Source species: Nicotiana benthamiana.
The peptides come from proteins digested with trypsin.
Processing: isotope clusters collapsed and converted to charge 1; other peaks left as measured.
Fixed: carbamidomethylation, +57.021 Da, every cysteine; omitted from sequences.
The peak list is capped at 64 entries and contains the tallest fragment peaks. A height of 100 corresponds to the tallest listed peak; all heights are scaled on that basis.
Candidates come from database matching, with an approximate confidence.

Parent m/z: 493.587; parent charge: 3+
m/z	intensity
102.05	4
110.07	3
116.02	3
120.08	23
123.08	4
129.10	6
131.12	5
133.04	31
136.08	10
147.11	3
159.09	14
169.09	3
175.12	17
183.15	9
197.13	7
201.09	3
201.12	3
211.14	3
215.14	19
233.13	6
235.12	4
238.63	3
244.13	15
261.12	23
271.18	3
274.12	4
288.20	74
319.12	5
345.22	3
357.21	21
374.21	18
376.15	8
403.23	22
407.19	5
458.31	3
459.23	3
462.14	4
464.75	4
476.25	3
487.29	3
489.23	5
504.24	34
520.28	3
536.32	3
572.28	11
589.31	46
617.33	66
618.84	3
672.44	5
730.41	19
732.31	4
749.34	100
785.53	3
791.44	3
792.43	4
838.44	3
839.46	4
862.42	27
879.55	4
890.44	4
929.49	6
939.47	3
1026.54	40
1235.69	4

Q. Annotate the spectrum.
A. y_1 +R (175.12); y_2 +I (288.20); y_3 +D (403.23); y_4 +W (589.31); y_5 +C (749.34); y_6 +L (862.42); b_2 +KD (244.13); b_4 +PY (504.24); b_5 +I (617.33); b_6 +L (730.41); b_7 +C (890.44); y_2-NH3 (271.18); y_4-NH3 (572.28); y_5-NH3 (732.31); internal-PY-CO (233.13); internal-PY (261.12); internal-LC (274.12); internal-PYI (374.21); internal-DPY (376.15); internal-CWD (462.14); internal-PYIL (487.29); internal-DPYI (489.23); imm C(cam) (133.04); imm Y (136.08); imm W (159.09)

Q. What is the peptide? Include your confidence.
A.
#1 KDPYILCWDIR - high, 99%